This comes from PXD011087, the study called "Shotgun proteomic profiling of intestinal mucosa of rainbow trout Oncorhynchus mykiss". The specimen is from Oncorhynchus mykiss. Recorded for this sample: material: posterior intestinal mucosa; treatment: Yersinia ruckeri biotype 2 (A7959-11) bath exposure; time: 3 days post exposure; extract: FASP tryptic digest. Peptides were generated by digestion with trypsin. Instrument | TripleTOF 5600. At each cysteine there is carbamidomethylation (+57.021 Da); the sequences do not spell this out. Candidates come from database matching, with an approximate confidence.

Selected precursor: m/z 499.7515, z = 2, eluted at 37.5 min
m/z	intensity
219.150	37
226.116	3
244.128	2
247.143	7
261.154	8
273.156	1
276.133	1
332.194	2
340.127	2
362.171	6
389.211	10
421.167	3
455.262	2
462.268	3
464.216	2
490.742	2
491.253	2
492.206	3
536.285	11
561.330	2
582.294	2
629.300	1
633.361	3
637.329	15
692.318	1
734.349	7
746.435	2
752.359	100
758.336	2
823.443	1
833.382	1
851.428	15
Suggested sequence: FVDTFGANK
Conf.: very strong, 99%
Mods: none; Intensity explained: 86%; Bonds covered: 7 of 8; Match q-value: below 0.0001; Measured neutral mass: 997.488 Da; Stretches of unproven order: N8-K9
Annotation: y7+ = 752.359, a2+ = 219.150, y6+ = 637.329, y8+ = 851.428, y5+ = 536.285, y4+ = 389.211, y2+ = 261.154, y7-H2O+ = 734.349, b2+ = 247.143, b3+ = 362.171, p-H2O++ = 490.742, y2-NH3+ = 244.128, y3+ = 332.194, internal FGA = 276.133